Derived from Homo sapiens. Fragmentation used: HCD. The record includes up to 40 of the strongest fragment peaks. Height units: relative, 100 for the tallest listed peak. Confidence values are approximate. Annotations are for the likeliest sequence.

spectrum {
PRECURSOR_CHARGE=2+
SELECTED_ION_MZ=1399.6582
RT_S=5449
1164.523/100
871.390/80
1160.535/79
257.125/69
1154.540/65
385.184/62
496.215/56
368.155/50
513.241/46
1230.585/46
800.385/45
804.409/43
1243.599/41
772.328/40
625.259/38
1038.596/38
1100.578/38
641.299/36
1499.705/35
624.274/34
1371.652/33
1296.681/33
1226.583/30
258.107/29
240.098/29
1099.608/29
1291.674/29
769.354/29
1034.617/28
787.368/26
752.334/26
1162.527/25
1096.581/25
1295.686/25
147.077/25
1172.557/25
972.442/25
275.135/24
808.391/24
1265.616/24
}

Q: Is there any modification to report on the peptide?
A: None.

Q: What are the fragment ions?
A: y1+ at 147.077, y2+ at 275.135, y6+ at 787.368, b4+ at 496.215, b5+ at 625.259, b6+ at 772.328, b7+ at 871.390, b8+ at 972.442, b10+ at 1172.557, b11+ at 1243.599, b12+ at 1371.652, b13+ at 1499.705, y2-H2O+ at 257.125, y2-NH3+ at 258.107, y3-H2O+ at 385.184, y4-H2O+ at 513.241, b10-H2O+ at 1154.540, b11-NH3+ at 1226.583

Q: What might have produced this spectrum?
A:
1. TQHEEFVTSLAQQQQQQQQQQQQ (confident)

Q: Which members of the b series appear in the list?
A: b4, b5, b6, b7, b8, b10, b11, b12 and b13.

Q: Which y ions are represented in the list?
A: y1, y2 and y6.

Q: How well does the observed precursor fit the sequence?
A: The calculated m/z comes out at 1399.6581, for an error of +0.1 ppm.